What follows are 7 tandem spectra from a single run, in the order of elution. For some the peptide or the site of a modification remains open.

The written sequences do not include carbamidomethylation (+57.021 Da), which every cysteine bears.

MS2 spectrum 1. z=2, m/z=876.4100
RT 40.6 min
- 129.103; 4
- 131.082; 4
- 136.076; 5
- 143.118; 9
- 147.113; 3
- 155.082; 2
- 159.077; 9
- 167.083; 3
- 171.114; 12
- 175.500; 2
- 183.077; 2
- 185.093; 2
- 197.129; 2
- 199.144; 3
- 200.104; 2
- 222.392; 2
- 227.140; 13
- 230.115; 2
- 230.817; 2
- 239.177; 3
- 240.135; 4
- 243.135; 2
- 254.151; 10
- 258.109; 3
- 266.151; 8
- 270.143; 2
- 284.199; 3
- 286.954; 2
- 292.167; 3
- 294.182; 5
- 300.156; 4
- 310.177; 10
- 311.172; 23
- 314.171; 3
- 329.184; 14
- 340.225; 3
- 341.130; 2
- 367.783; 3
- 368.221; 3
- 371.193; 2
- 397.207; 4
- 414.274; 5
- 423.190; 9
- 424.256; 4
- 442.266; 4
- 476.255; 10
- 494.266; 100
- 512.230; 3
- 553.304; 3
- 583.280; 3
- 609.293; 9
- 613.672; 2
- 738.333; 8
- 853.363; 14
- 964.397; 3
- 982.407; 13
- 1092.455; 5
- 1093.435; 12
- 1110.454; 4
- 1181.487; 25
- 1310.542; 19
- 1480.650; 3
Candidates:
#1 SALGLEAQEDEDPSYK (strong)
Annotated peaks:
147.11 → y1+
310.18 → y2+
397.21 → y3+
494.27 → y4+
609.29 → y5+
738.33 → y6+
853.36 → y7+
982.41 → y8+
1110.45 → y9+
1181.49 → y10+
1310.54 → y11+
1480.65 → y13+
159.08 → b2+
329.18 → b4+
442.27 → b5+
129.10 → y1-H2O+
292.17 → y2-H2O+
476.26 → y4-H2O+
964.40 → y8-H2O+
1092.46 → y9-H2O+
1093.44 → y9-NH3+
254.15 → b3-H2O+
311.17 → b4-H2O+
424.26 → b5-H2O+
553.30 → b6-H2O+
131.08 → a2+
414.27 → a5+
143.12 → LG-CO internal
167.08 → PS-H2O internal
171.11 → LG internal
185.09 → PS internal
200.10 → AQ internal
230.12 → QE-CO internal
243.14 → LE internal
258.11 → QE internal
284.20 → LGL internal
300.16 → GLE internal
314.17 → LEA internal
371.19 → GLEA internal
136.08 → imm(Y)

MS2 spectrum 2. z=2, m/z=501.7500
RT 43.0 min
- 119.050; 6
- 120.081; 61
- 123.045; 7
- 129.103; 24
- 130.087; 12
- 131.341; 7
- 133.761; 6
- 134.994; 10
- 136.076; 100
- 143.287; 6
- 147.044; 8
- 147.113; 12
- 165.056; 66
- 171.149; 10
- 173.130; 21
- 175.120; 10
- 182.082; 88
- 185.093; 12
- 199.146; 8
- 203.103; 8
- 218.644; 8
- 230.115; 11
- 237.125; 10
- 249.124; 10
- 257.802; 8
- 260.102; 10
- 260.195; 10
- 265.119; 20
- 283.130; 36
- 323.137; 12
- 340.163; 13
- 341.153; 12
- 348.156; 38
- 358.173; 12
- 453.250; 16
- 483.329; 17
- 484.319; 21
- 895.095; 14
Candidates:
#1 YRTELGTY (strong)
Annotated peaks:
182.08 → y1+
283.13 → y2+
265.12 → y2-H2O+
136.08 → imm(Y)

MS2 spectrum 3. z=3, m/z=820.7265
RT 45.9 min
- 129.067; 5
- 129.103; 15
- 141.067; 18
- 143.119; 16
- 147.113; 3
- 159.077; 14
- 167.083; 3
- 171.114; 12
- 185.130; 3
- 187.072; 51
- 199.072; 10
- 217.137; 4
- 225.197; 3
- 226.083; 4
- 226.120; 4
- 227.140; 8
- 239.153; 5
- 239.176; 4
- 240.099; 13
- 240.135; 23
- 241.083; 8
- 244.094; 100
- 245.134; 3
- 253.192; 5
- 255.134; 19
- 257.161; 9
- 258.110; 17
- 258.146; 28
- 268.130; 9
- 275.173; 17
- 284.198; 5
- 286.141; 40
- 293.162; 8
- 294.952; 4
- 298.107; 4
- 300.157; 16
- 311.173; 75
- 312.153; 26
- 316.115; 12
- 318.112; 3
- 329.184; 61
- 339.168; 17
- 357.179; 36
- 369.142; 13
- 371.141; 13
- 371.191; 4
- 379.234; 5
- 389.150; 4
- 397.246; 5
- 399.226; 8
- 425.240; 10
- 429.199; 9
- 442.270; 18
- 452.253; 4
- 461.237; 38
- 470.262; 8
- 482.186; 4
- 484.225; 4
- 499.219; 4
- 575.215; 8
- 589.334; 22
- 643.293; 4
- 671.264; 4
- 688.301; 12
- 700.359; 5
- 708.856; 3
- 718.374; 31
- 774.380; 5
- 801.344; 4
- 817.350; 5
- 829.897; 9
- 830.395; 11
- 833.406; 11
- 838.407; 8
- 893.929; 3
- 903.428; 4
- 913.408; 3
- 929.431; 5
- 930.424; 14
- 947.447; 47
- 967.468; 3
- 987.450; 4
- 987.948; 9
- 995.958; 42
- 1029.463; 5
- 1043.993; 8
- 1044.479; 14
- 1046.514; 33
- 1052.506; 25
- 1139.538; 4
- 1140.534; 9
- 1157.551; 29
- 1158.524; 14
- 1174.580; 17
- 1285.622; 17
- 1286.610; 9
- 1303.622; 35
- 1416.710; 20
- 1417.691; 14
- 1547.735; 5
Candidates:
#1 ADGLLGEEQMIEQVNDEKGEQK (very strong)
Annotated peaks:
147.11 → y1+
275.17 → y2+
461.24 → y4+
589.33 → y5+
718.37 → y6+
833.41 → y7+
947.45 → y8+
1046.51 → y9+
1174.58 → y10+
1303.62 → y11+
1416.71 → y12+
708.86 → y12++
1547.74 → y13+
774.38 → y13++
838.41 → y14++
995.96 → y17++
1052.51 → y18++
187.07 → b2+
244.09 → b3+
357.18 → b4+
470.26 → b5+
1044.48 → b10+
1157.55 → b11+
1286.61 → b12+
129.10 → y1-H2O+
257.16 → y2-H2O+
258.15 → y2-NH3+
700.36 → y6-H2O+
929.43 → y8-H2O+
930.42 → y8-NH3+
1285.62 → y11-H2O+
829.90 → y14-NH3++
893.93 → y15-H2O++
987.45 → y17-NH3++
1043.99 → y18-NH3++
226.08 → b3-H2O+
339.17 → b4-H2O+
452.25 → b5-H2O+
1139.54 → b11-H2O+
1140.53 → b11-NH3+
159.08 → a2+
329.18 → a4+
442.27 → a5+
143.12 → GL-CO internal
171.11 → GL internal
217.14 → MI-CO internal
240.10 → EQ-H2O internal
245.13 → MI internal
258.11 → EQ internal
284.20 → GLL internal
286.14 → DGL internal
298.11 → GEE-H2O internal
300.16 → LGE internal
316.12 → GEE internal
371.14 → EQM-H2O internal
389.15 → EQM internal
399.23 → DGLL internal
429.20 → LGEE internal
830.40 → y14-NH3++ iso1

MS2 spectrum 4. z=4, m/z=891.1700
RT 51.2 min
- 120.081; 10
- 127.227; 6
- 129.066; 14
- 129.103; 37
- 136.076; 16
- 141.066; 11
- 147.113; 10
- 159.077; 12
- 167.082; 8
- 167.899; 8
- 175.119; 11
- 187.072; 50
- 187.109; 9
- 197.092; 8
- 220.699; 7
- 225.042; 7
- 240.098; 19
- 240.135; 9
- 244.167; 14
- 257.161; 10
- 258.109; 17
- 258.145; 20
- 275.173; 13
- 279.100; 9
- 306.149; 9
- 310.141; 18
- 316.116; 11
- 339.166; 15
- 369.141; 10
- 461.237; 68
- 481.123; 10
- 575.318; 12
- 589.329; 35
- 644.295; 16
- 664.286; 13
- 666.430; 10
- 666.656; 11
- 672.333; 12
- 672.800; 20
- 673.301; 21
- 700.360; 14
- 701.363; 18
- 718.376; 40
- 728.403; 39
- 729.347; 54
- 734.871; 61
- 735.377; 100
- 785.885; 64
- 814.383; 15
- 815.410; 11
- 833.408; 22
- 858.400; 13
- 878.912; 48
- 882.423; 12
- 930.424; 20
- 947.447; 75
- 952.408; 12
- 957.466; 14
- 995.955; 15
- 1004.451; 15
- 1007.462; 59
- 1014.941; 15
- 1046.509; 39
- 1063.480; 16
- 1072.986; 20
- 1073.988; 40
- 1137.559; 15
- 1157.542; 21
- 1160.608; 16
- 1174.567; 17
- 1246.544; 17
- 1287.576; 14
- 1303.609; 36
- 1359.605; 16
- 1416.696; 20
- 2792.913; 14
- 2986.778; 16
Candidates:
#1 [Acetyl]-EGTLREDVCADGLLGEEQMIEQVNDEKGEQK (strong)
Annotated peaks:
147.11 → y1+
275.17 → y2+
461.24 → y4+
589.33 → y5+
718.38 → y6+
833.41 → y7+
947.45 → y8+
1046.51 → y9+
1174.57 → y10+
1303.61 → y11+
1416.70 → y12+
995.96 → y17++
1137.56 → y20++
673.30 → b12++
129.10 → y1-H2O+
257.16 → y2-H2O+
258.15 → y2-NH3+
700.36 → y6-H2O+
930.42 → y8-NH3+
1157.54 → y10-NH3+
664.29 → b12-H2O++
316.12 → GEE internal

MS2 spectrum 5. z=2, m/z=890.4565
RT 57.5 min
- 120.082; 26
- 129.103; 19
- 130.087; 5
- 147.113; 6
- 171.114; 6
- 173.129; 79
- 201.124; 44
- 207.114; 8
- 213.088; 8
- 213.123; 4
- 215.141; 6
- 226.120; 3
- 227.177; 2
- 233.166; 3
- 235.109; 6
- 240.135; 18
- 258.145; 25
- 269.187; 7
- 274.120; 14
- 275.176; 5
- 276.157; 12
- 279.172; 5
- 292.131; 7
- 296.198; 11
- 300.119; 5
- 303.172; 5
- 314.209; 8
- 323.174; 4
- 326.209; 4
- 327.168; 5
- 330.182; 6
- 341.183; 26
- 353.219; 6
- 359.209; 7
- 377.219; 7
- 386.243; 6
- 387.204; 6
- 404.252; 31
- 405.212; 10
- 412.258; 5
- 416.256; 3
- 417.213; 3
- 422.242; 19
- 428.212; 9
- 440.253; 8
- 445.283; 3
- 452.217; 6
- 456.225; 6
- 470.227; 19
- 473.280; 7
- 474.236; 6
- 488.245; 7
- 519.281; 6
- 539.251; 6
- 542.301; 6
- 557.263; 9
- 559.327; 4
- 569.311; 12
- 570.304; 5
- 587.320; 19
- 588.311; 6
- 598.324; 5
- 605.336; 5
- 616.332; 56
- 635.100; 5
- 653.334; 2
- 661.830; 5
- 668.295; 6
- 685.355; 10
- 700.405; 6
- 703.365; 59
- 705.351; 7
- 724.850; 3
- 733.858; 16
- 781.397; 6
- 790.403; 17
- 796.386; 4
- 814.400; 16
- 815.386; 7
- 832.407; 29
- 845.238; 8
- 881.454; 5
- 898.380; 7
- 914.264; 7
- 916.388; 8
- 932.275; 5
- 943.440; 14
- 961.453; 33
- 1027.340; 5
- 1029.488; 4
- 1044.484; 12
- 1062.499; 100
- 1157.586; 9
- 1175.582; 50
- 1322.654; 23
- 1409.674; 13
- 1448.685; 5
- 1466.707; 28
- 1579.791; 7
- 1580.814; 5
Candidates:
#1 SLLGSFLTEESPDKEK (very strong)
Annotated peaks:
147.11 → y1+
276.16 → y2+
404.25 → y3+
519.28 → y4+
616.33 → y5+
703.37 → y6+
832.41 → y7+
961.45 → y8+
1062.50 → y9+
1175.58 → y10+
1322.65 → y11+
661.83 → y11++
1409.67 → y12+
705.35 → y12++
1466.71 → y13+
733.86 → y13++
1579.79 → y14+
790.40 → y14++
201.12 → b2+
314.21 → b3+
605.34 → b6+
129.10 → y1-H2O+
130.09 → y1-NH3+
258.15 → y2-H2O+
386.24 → y3-H2O+
598.32 → y5-H2O+
685.36 → y6-H2O+
814.40 → y7-H2O+
815.39 → y7-NH3+
943.44 → y8-H2O+
1044.48 → y9-H2O+
1448.69 → y13-H2O+
724.85 → y13-H2O++
781.40 → y14-H2O++
296.20 → b3-H2O+
353.22 → b4-H2O+
440.25 → b5-H2O+
587.32 → b6-H2O+
700.41 → b7-H2O+
173.13 → a2+
881.45 → precursor-H2O++
171.11 → LG internal
207.11 → SF-CO internal
213.09 → PD internal
215.14 → LT internal
227.18 → LL internal
235.11 → SF internal
274.12 → GSF-H2O internal
292.13 → GSF internal
300.12 → SPD internal
341.18 → PDK internal
405.21 → LGSF internal
470.23 → PDKE internal
120.08 → imm(F)

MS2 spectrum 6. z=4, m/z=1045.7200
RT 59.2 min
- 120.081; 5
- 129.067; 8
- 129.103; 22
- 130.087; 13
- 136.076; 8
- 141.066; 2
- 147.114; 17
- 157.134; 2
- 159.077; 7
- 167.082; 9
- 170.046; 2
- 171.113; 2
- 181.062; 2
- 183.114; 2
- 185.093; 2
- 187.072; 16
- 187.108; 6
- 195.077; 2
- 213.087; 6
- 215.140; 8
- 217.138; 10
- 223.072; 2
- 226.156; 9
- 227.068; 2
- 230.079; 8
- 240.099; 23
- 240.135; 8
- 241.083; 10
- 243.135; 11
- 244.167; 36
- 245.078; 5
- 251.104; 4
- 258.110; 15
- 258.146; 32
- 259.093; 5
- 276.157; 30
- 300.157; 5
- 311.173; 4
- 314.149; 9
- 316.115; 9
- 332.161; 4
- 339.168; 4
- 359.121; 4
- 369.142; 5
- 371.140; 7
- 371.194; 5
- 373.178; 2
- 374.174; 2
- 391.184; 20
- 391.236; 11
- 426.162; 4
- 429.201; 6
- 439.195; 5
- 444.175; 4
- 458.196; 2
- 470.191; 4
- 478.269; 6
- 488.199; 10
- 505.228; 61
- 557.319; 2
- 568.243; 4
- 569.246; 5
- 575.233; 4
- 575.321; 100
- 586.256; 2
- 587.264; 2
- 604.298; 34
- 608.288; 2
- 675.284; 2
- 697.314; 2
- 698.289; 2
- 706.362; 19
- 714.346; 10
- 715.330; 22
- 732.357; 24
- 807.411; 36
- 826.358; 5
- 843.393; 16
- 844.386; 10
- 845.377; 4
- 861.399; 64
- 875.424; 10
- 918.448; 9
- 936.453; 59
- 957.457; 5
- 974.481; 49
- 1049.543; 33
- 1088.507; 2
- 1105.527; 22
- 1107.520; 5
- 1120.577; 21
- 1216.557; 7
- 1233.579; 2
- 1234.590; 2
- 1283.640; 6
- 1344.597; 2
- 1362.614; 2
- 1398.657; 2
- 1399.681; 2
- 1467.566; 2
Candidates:
#1 [Carbamyl]-Q[Deamidated]GQQEAGFRGEGTLREDVCADGLLGEEQMIEQVNDEK (moderate)
#2 [Carbamyl]-QGQQEAGFRGEGTLREDVCADGLLGEEQMIEQVNDEK at M+1 (very weak)
Annotated peaks for the first candidate:
147.11 → y1+
276.16 → y2+
391.18 → y3+
505.23 → y4+
604.30 → y5+
732.36 → y6+
861.40 → y7+
974.48 → y8+
1105.53 → y9+
1233.58 → y10+
1362.61 → y11+
230.08 → b2+
129.10 → y1-H2O+
130.09 → y1-NH3+
258.15 → y2-H2O+
373.18 → y3-H2O+
488.20 → y4-NH3+
587.26 → y5-NH3+
714.35 → y6-H2O+
715.33 → y6-NH3+
843.39 → y7-H2O+
957.46 → y8-NH3+
1088.51 → y9-NH3+
1216.56 → y10-NH3+
608.29 → y10-H2O++
240.10 → EAG-H2O internal
258.11 → EAG internal
300.16 → LGE internal
314.15 → GQQ internal
316.12 → GEE internal
359.12 → NDE internal
371.19 → IEQ internal
374.17 → MIE internal
429.20 → LGEE internal
444.18 → GEEQ internal
120.08 → imm(F)
1234.59 → y10+ iso1

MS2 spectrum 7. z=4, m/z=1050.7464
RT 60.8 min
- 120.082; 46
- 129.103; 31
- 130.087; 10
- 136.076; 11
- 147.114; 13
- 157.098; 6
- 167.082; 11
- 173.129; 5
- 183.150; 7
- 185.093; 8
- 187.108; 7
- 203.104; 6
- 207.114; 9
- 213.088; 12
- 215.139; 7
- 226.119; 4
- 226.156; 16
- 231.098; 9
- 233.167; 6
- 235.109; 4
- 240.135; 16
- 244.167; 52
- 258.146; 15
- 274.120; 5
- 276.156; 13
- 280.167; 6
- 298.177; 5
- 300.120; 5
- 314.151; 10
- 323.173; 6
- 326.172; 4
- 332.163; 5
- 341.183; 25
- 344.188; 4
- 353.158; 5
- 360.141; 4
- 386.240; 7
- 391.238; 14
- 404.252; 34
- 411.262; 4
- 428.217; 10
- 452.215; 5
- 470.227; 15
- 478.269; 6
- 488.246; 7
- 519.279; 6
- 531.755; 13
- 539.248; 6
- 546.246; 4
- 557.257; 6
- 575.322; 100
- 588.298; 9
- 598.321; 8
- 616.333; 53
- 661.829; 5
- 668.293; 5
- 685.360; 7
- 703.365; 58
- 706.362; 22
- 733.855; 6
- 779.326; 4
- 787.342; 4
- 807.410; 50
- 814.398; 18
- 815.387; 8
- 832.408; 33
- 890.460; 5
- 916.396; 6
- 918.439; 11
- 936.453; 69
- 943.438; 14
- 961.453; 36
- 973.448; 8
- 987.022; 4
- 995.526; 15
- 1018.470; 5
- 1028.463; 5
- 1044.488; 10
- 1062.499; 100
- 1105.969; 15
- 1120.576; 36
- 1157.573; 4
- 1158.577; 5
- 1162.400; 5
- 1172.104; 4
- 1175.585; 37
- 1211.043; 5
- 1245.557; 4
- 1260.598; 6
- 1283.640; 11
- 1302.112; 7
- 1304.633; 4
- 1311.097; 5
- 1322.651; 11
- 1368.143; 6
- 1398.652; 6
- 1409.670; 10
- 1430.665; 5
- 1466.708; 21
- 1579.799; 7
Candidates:
#1 [Acetyl]-SYKWREEHRLSATQQSELRDVCDYAIETMPSFPK (strong)
Annotated peaks:
147.11 → y1+
244.17 → y2+
391.24 → y3+
478.27 → y4+
575.32 → y5+
706.36 → y6+
807.41 → y7+
936.45 → y8+
1120.58 → y10+
1283.64 → y11+
1260.60 → y31+++
129.10 → y1-H2O+
130.09 → y1-NH3+
226.16 → y2-H2O+
918.44 → y8-H2O+
314.15 → PSF-H2O internal
332.16 → PSF internal
120.08 → imm(F)
136.08 → imm(Y)

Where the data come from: organism=Homo sapiens. Fragmentation: HCD.